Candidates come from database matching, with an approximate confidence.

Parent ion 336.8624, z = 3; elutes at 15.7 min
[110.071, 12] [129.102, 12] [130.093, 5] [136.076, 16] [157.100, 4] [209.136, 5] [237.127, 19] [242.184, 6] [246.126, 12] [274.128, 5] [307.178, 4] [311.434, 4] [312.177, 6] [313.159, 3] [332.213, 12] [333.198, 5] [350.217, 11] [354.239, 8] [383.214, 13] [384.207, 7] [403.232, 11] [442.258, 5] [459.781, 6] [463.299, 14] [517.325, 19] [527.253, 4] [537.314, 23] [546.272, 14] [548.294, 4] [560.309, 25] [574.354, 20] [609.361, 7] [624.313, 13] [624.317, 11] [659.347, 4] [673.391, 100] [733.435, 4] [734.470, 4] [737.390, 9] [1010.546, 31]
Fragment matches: 312.177: y2, 383.214: y3, 546.272: y4, 659.347: y5, 237.127: b2, 350.217: b3, 463.299: b4, 332.213: b3-H2O, 209.136: a2, 110.071: imm H, 136.076: imm Y
Ranked matches:
#1 HVLLYAHR (prob. 0.99)
Error: -1.1 ppm
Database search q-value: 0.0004
Neutral mass: 1007.565 Da

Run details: Peptides were generated by digestion with trypsin.